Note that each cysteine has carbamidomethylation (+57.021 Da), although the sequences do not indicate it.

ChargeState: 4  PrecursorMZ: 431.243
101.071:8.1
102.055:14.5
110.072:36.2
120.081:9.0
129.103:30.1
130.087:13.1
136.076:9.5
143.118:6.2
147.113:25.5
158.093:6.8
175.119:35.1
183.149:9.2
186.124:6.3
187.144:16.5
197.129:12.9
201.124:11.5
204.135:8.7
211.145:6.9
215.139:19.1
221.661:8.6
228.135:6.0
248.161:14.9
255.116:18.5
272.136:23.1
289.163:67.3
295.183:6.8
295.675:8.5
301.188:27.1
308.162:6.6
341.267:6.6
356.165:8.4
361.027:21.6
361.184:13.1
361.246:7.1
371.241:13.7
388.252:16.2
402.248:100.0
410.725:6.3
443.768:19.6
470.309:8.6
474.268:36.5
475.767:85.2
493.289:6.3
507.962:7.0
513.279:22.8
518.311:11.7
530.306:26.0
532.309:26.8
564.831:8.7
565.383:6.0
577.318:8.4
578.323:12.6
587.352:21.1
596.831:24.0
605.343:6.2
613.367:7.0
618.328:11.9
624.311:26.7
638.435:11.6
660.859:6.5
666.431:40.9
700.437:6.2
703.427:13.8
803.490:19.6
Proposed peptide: TIRVPVHM[Oxidation]IEQINR - 99%
Modifications: oxidation on M8 | Chemical formula: C74H128N24O21S | Calculated mass: 1720.9407 Da | Explained intensity: 56% | Precursor neutral mass: 1720.943 Da
Labelled peaks:
immonium Q: 101.071
immonium E: 102.055
immonium H: 110.072
y1-NH3+: 158.093
y1+: 175.119
b3++: 186.124
a2+: 187.144
b2-H2O+: 197.129
b2+: 215.139
int IN: 228.135
y2-NH3+: 272.136
y2+: 289.163
b3+: 371.241
y3+: 402.248
b4+: 470.309
b8++: 475.767
y4-NH3+: 513.279
y4+: 530.306
b9++: 532.309
b10++: 596.831
a6+: 638.435
b11++: 660.859
b6+: 666.431
b7+: 803.490

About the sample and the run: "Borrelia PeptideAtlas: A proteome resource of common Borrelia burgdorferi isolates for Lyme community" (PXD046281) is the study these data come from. Taxonomy: Borreliella burgdorferi.